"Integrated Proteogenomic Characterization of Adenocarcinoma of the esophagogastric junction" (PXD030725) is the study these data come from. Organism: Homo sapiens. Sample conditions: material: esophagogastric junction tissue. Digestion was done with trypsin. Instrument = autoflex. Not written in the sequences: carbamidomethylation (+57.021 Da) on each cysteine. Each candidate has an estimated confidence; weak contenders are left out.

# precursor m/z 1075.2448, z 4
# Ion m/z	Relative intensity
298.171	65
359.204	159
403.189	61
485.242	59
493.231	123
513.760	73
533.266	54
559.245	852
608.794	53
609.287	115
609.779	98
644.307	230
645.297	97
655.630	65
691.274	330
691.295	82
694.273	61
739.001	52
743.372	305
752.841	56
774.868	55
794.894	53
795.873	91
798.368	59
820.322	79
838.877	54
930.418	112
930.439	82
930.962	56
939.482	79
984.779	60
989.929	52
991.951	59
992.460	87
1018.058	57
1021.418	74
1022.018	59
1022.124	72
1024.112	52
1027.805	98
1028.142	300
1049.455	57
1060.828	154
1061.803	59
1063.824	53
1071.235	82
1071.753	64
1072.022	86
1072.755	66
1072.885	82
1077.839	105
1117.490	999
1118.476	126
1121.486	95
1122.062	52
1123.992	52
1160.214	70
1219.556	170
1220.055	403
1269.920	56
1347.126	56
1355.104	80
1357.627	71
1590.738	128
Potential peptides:
1. VEYTPYEEGLHSVDVTYDGSPVPSSPFQVPVTEGCDPSR isolated at M+1 90%
PTMs: only the fixed ones
Elemental formula: C189H278N46O67S
Share of listed intensity explained: 50%
Cleavages seen: 13 of 38
Organism: Homo sapiens
Precursor neutral mass: 4296.950 Da (M+1 peak)
Residues whose order the peaks leave open: V1-T4, P5-V13, D14-Y17, P21-V22, P23-S25, P26-Q28, P30-T32, G34-D36, P37-R39
Fragment assignments:
| m/z | ion |
|---|---|
| 359.20 | y3 |
| 493.23 | b4 |
| 559.25 | y10^2 |
| 608.79 | y11^2 |
| 691.27 | y6 |
| 752.84 | b13^2 |
| 820.32 | y7 |
| 930.44 | y17^2 |
| 991.95 | b17^2 |
| 992.46 | b17^2 13C |
| 1049.46 | b18^2 |
| 1072.02 | y20^2 |
| 1117.49 | y10 |
| 1121.49 | b20^2 |
| 1219.56 | b22^2 |
| 1220.06 | b22^2 13C |
| 1355.10 | b25^2 |
| 1590.74 | b29^2 |